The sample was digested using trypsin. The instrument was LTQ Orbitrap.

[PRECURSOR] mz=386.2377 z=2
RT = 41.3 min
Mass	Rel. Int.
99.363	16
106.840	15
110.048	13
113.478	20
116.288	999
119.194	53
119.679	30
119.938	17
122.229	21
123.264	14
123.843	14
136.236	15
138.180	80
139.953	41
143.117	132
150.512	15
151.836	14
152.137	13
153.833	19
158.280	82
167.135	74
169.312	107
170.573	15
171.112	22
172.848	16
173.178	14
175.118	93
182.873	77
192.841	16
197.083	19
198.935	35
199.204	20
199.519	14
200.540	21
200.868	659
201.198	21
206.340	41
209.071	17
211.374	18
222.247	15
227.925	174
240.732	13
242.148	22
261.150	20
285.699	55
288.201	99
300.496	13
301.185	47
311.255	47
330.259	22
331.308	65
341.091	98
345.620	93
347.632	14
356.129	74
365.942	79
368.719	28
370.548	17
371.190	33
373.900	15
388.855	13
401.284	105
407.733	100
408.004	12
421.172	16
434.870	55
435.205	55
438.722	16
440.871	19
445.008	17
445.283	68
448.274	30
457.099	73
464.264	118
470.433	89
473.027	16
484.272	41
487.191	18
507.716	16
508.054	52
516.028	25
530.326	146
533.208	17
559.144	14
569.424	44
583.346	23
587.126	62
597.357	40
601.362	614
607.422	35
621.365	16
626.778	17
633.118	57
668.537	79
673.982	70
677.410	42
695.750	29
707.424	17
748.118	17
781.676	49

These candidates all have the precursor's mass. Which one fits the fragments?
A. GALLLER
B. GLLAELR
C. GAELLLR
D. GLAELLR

Answer: D
Number of matched b and y ions: 4 for A, 7 for B, 6 for C and 11 for D.

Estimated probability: 95%
Fragment annotation: 143.117: a_2+ | 171.112: b_2+ | 175.118: y_1+ | 242.148: b_3+ | 288.201: y_2+ | 301.185: y_5++ | 371.190: b_4+ | 401.284: y_3+ | 484.272: b_5+ | 530.326: y_4+ | 597.357: b_6+ | 601.362: y_5+